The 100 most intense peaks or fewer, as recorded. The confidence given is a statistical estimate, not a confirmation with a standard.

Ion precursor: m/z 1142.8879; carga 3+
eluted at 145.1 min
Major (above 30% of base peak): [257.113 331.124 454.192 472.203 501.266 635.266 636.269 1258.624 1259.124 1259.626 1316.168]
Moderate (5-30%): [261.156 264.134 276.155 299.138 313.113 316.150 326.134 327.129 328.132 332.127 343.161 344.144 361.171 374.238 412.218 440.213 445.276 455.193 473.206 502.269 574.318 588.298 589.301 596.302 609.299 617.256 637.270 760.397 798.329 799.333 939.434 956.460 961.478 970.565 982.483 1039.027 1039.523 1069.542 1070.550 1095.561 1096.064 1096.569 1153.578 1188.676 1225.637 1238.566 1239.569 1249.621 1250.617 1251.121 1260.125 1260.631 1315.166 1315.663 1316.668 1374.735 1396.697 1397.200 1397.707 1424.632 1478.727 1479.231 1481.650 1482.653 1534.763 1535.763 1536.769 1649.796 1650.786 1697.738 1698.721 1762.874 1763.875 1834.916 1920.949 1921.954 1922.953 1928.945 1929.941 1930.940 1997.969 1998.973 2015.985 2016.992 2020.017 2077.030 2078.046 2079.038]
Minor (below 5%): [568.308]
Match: (+42.01)-VDSQYYLPNDIGVSALDC(+57.02)GEAFRLLSPQEK (confidence 0.99)
Molecular formula: C151H232N38O51S
Mass error: -0.9 ppm
Intensity explained: 79%
Bond coverage: 19 of 29
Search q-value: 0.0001
Protein: Dipeptidyl peptidase 3 (DPP3, A0A671VIP8)
Protein's organism: Sparus aurata
Order taken from the database: V1-D2, P8-D10, S14-A15, G19-E20, A21-F22, R23-L25, P27-Q28, E29-K30
Explained peaks:
b5: 635.266
y23++ iso1: 1259.124
y23++ iso2: 1259.626
b4: 472.203
y23++: 1258.624
y24++ iso2: 1316.168
b4-H2O: 454.192
internal DSQ: 331.124
b2: 257.113
y4: 501.266
b5 iso1: 636.269
y24++ iso1: 1315.663
internal DSQ-H2O: 313.113
b3: 344.144
internal PND: 327.129
y5: 588.298
b3-H2O: 326.134
y17 iso1: 1921.954
y23++ iso3: 1260.125
b4 iso1: 473.206
y25++ iso2: 1397.707
y13: 1534.763
y13 iso1: 1535.763
y25++ iso1: 1397.200
internal LPND: 440.213
y14 iso1: 1650.786
y19 iso1: 2078.046
y20++ iso1: 1096.064
y17: 1920.949
y19++: 1039.027
y14: 1649.796
y20++ iso2: 1096.569
y25++: 1396.697
b6: 798.329
y4 iso1: 502.269
y24++: 1315.166
y13 iso2: 1536.769
y19 iso2: 2079.038
y20++: 1095.561
y19++ iso1: 1039.523
y19: 2077.030
b6 iso1: 799.333
internal PNDIGV: 596.302
y5 iso1: 589.301
a3: 316.150
y17 iso2: 1922.953
y24++ iso3: 1316.668
b5-H2O: 617.256
y15 iso1: 1763.875
y15: 1762.874
y10: 1188.676
internal QYY: 455.193
y18: 2020.017
y2: 276.155
internal PND iso1: 328.132
y23-H2O++: 1249.621
internal DSQ iso1: 332.127
y8: 970.565
b5 iso2: 637.270
y12: 1374.735
internal NDI: 343.161

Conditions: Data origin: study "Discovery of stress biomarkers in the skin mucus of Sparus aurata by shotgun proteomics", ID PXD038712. The analysed material came from Sparus aurata. Conditions of this sample: material: skin mucus; treatment: hypoxia. The protease here was trypsin. Instrument used: Q Exactive.